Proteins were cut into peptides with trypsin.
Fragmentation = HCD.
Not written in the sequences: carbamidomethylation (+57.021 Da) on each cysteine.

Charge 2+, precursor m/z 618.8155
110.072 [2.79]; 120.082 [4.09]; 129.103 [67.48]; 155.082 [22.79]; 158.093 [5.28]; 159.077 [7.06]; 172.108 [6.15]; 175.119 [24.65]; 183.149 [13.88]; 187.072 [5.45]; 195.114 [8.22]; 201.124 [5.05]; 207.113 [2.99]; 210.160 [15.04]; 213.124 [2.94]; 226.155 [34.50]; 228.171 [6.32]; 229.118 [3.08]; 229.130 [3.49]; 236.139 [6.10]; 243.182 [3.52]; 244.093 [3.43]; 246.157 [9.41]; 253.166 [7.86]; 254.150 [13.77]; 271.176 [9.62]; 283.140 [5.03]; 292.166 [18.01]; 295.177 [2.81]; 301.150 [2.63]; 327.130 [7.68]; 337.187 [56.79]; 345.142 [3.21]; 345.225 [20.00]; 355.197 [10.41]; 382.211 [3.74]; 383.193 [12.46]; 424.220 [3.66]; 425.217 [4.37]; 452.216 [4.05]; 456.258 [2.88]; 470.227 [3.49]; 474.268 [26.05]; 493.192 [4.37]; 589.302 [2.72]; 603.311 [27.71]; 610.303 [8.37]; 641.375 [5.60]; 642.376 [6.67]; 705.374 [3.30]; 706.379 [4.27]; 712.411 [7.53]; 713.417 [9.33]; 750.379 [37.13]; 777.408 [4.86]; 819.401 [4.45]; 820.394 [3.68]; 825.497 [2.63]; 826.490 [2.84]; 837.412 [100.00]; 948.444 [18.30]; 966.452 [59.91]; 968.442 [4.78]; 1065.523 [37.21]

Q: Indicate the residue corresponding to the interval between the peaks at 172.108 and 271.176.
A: Observed difference: 99.068. Matching residue: valine (V). Residue mass: 99.068.

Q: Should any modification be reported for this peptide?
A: Yes, report carbamylation on the N-terminus.

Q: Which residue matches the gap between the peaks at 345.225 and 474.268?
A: A residue mass of 129.043, that of glutamate (E), matches the observed gap of 129.043.

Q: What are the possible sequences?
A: (+43.01)-KVESFEEVAR (confidence 0.99)

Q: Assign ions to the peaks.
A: 837.412 y7+; 966.452 y8+; 1065.523 y9+; 750.379 y6+; 603.311 y5+; 474.268 y4+; 175.119 y1+; 345.225 y3+; 948.444 y8-H2O+; 254.150 b2-NH3+; 383.193 b3-NH3+; 271.176 b2+; 246.157 y2+; 610.303 parent-NH3++; 253.166 b2-H2O+; 172.108 b1+; 158.093 y1-NH3+; 201.124 int VE-CO; 819.401 y7-H2O+; 493.192 int ESFE; 120.082 immonium F; 382.211 b3-H2O+; 243.182 a2+; 470.227 b4-NH3+; 229.130 y2-NH3+; 229.118 int VE; 456.258 y4-H2O+

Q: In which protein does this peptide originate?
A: D-amino-acid oxidase (DAO, P14920), residues 163 to 172.

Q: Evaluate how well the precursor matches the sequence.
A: +1.5 ppm, based on a calculated m/z of 618.8146.